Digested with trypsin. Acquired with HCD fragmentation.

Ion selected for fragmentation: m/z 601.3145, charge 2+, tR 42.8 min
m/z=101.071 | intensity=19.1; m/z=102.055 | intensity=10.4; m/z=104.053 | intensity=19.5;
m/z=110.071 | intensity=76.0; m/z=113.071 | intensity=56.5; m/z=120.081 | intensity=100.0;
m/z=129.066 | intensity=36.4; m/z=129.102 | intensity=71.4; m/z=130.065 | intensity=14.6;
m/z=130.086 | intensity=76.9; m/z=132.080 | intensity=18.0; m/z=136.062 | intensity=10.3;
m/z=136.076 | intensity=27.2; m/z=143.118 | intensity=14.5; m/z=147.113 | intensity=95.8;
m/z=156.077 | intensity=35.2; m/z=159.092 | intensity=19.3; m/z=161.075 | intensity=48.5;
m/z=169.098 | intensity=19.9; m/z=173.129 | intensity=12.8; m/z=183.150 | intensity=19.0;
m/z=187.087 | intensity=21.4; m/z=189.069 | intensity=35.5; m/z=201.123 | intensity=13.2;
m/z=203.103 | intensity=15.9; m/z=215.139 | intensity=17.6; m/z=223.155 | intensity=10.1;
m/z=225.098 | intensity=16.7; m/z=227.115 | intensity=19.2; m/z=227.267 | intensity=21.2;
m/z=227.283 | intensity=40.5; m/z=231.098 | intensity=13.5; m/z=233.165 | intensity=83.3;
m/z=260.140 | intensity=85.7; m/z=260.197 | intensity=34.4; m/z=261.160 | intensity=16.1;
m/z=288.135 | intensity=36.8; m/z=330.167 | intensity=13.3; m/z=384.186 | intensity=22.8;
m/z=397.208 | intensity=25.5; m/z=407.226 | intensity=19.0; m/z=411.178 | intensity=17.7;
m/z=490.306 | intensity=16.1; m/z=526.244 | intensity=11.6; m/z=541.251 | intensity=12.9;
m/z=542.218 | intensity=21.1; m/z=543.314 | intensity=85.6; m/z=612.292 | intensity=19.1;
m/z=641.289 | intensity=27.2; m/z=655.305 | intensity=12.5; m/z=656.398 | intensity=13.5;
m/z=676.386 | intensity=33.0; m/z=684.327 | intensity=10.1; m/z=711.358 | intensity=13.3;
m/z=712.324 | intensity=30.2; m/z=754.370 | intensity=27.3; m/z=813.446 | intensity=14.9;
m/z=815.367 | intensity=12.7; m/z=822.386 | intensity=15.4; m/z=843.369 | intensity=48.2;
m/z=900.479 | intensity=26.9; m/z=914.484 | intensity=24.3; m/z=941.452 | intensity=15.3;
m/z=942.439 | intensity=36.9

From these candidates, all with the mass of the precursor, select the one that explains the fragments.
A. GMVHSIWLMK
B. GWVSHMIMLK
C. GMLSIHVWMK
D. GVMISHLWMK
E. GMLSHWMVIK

Final answer: E, GMLSHWMVIK. A count of matched b and y ions gives 4 for A, 3 for B, 5 for C, 3 for D and 12 for E.

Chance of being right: 99%
Fragment annotation:
147.113	y1 +K
260.197	y2 +I
490.306	y4 +MV
676.386	y5 +W
813.446	y6 +H
407.226	y6^2+
900.479	y7 +S
189.069	b2 +GM
526.244	b5 +LSH
712.324	b6 +W
843.369	b7 +M
942.439	b8 +V
129.102	y1-H2O
130.086	y1-NH3
161.075	a2
684.327	a6
815.367	a7
411.178	internal-SHW
542.218	internal-SHWM
104.053	immonium M
110.071	immonium H
159.092	immonium W